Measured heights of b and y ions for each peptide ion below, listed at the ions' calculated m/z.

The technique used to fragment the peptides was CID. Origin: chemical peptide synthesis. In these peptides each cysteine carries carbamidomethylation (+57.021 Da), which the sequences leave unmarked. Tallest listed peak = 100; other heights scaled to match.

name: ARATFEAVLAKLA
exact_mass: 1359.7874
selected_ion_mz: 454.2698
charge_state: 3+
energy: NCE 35
M/Z	RelativeIntensity	label
423.727	100	b8²⁺
515.355	77	y5
480.269	70	b9²⁺
636.377	64	b12²⁺
402.271	54	y4
579.835	30	b11²⁺
515.788	24	b10²⁺
614.424	24	y6
374.193	23	b7²⁺
747.378	17	b7
846.447	13	b8
258.181	11	y5²⁺
307.715	11	y6²⁺
331.234	10	y3
343.234	7	y7²⁺
338.674	6	b6²⁺
676.341	6	b6
203.139	4	y2
481.289	4	y9²⁺
407.755	3	y8²⁺
685.461	3	y7
1030.568	3	b10

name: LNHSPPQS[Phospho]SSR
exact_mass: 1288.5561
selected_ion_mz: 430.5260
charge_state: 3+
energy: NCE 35
M/Z	RelativeIntensity	label
387.698	100	b7²⁺
516.181	85	y4
419.676	50	y7²⁺
262.151	44	y2
323.669	44	b6²⁺
371.150	44	y6²⁺
531.722	32	y9²⁺
275.143	27	b5²⁺
365.193	22	b3
452.225	18	b4
258.594	17	y4²⁺
549.278	13	b5
322.624	10	y5²⁺
741.293	10	y6
226.616	9	b4²⁺
514.714	9	b9²⁺
588.743	9	y10²⁺
644.240	9	y5
175.119	8	y1
349.183	7	y3
463.192	5	y8²⁺
646.331	5	b6
774.389	5	b7
228.134	3	b2
558.229	3	b10²⁺
183.100	2	b3²⁺

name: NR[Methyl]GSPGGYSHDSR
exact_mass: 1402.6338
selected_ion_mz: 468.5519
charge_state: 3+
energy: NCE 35
M/Z	RelativeIntensity	label
571.752	100	b11²⁺
262.151	88	y2
601.269	54	y5
514.237	42	y4
640.316	42	b7
301.138	34	y5²⁺
257.622	28	y4²⁺
377.178	23	y3
445.709	17	b9²⁺
803.379	17	b8
402.193	15	b8²⁺
429.220	15	b4
583.295	13	b6
890.411	13	b9
263.640	11	b5²⁺
382.670	11	y6²⁺
411.180	11	y7²⁺
488.218	8	y9²⁺
292.151	6	b6²⁺
560.244	6	y11²⁺
320.662	5	b7²⁺
439.691	5	y8²⁺
615.268	5	b12²⁺
821.354	4	y7
175.119	3	y1
531.734	3	y10²⁺
764.332	3	y6
189.093	2	y3²⁺
215.114	2	b4²⁺
645.303	2	y12²⁺
878.375	2	y8
526.273	1	b5

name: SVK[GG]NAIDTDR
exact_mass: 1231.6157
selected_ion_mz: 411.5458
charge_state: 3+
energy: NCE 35
M/Z	RelativeIntensity	label
506.221	100	y4
364.208	43	b6²⁺
523.765	33	y8²⁺
614.326	15	b5
187.108	8	b2
310.156	8	y5²⁺
391.194	8	y3
307.666	7	b5²⁺
253.614	5	y4²⁺
421.722	5	b7²⁺
619.305	5	y5
290.146	2	y2
429.246	2	b3
727.410	2	b6
402.696	1	y7²⁺
472.246	1	b8²⁺
543.289	1	b4

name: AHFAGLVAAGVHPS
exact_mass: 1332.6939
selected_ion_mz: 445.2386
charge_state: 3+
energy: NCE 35
M/Z	RelativeIntensity	label
419.732	100	b9²⁺
496.251	72	y5
384.214	55	b8²⁺
567.289	36	y6
319.666	27	y7²⁺
497.777	27	b11²⁺
348.695	19	b7²⁺
638.326	18	y7
696.383	18	b7
597.314	12	b6
439.230	11	y4
566.307	9	b12²⁺
767.420	8	b8
340.162	7	y3
284.148	6	y6²⁺
369.201	5	y8²⁺
203.103	3	y2
427.209	3	b4
425.743	2	y9²⁺
484.230	2	b5

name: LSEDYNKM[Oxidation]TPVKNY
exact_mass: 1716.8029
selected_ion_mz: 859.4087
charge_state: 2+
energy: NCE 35
M/Z	RelativeIntensity	label
768.872	100	b13²⁺
850.394	84	b7
1098.477	62	b9
1294.598	62	b11
759.351	54	y12²⁺
620.340	52	y5
424.219	36	y3
637.316	31	y10²⁺
711.850	30	b12²⁺
721.388	29	y6
1273.625	29	y10
694.829	25	y11²⁺
997.430	24	b8
802.867	23	y13²⁺
1110.561	22	y9
996.518	20	y8
722.299	17	b6
1422.693	16	b12
445.193	14	b4
523.287	9	y4
296.124	8	y2
425.701	7	b7²⁺
608.256	7	b5
499.218	6	b8²⁺
598.269	6	b10²⁺
1388.651	6	y11
647.803	5	b11²⁺
868.423	5	y7
498.763	3	y8²⁺
549.742	3	b9²⁺
1195.530	3	b10
434.715	2	y7²⁺
555.784	2	y9²⁺

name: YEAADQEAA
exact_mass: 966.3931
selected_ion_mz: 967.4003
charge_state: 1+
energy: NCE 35
M/Z	RelativeIntensity	label
878.353	100	b8
807.316	76	b7
675.294	20	y7
678.273	19	b6
604.257	11	y6
550.214	7	b5
364.150	6	b3
533.220	6	y5
418.193	3	y4
293.113	2	b2
435.187	2	b4